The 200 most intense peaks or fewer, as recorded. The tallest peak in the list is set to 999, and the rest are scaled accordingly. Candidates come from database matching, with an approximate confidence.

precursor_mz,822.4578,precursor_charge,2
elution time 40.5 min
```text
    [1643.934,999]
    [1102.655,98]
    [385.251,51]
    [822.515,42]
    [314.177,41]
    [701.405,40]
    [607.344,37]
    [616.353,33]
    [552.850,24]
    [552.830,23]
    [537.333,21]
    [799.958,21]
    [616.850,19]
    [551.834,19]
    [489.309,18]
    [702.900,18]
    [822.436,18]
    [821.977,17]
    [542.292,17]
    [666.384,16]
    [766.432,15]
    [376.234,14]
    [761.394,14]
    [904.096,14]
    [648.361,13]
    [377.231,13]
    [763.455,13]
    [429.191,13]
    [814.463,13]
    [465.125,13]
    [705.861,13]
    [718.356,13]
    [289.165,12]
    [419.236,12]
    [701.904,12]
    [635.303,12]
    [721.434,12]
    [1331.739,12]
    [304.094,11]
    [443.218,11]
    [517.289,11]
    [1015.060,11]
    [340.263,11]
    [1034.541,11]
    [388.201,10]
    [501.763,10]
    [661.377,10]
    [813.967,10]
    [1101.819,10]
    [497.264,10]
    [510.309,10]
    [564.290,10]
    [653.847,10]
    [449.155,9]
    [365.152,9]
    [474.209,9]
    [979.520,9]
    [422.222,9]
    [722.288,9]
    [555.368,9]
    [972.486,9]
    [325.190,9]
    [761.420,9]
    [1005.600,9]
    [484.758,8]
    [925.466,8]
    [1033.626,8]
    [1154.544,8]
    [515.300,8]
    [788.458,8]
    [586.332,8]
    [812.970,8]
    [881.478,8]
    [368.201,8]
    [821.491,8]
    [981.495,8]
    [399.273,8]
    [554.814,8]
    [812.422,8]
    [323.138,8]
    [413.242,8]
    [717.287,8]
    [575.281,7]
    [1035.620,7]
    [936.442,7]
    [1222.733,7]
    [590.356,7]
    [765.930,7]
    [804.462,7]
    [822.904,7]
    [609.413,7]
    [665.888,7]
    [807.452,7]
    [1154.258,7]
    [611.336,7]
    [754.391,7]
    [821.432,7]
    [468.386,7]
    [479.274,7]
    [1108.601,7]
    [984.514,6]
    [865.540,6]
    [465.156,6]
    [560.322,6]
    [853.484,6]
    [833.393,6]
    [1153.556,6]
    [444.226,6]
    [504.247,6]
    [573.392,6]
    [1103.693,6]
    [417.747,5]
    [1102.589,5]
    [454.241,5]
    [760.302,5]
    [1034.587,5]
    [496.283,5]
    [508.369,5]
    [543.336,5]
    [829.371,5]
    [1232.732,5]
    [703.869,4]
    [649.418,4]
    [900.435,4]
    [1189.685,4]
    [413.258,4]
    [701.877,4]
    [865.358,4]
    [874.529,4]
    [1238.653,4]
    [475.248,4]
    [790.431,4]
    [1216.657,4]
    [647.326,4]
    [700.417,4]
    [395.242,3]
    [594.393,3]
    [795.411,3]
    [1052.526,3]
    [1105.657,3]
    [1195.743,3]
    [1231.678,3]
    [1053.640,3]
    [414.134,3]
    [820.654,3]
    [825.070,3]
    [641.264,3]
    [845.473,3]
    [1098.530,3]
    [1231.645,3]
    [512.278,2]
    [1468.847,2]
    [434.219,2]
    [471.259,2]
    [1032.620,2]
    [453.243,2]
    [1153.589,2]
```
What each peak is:
y5+: 649.418
y6+: 763.455
y8+: 1005.600
y9+: 1102.655
y9++: 551.834
y10++: 616.353
y11++: 665.888
y12++: 701.405
y13++: 765.930
b3+: 314.177
b4+: 413.242
b5+: 542.292
b8+: 881.478
b10++: 554.814
y7-NH3+: 874.529
y10-H2O++: 607.344
a4+: 385.251
precursor-NH3++: 813.967
precursor+: 1643.934
y10++ iso1: 616.850
y12++ iso1: 701.904
precursor-NH3++ iso1: 814.463
Hits:
#1 IEAVEPNKNLITFR (highly likely)
Modifications: none
Formula: C74H122N20O22
Mass error: -2.0 ppm
Protein match: MLP-like protein 28 (MLP28, Q9SSK9)
Protein positions: 254-267
Organism: Arabidopsis thaliana

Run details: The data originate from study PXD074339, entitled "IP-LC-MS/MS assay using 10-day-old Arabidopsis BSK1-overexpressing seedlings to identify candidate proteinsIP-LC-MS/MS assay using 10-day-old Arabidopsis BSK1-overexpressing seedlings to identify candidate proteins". The sample was taken from Arabidopsis thaliana. Sample details: material: seedlings; time: 10 days; extract: anti-GFP immunoprecipitation. Digestion was done with trypsin. Run on timsTOF Pro, fragmented with CID.